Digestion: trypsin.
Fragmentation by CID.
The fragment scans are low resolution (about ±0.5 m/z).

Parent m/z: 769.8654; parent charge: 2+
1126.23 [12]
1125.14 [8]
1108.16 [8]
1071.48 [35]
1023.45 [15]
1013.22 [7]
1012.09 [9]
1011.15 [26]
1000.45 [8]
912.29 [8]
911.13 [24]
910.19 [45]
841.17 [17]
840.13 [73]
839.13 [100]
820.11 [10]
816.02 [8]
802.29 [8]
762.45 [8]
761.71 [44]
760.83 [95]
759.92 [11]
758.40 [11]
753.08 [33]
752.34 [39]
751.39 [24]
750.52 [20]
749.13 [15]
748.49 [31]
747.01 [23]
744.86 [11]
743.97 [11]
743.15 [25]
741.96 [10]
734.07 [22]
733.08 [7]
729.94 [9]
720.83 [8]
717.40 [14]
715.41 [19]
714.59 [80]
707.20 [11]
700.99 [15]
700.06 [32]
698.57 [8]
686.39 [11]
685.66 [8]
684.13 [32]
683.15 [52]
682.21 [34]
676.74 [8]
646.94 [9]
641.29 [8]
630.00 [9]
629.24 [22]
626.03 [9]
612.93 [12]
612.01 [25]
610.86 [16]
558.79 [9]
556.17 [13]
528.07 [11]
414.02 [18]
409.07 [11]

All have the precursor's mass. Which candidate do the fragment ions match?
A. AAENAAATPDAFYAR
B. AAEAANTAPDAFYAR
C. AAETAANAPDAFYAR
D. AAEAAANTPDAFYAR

It is B, AAEAANTAPDAFYAR. Matches (b and y ions) = 10 for A, 14 for B, 10 for C and 11 for D.

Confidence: confident
Ion assignments: y7 = 839.13; precursor-H2O^2 = 760.83; y8 = 910.19; b8 = 700.06; y9 = 1011.15; b7-NH3 = 612.01; y8 isotope = 911.13; b5 = 414.02; b8 isotope = 700.99; y4 = 556.17; b7-NH3 isotope = 612.93; y3 = 409.07; b6 = 528.07; y9 isotope = 1012.09; y13^2 = 698.57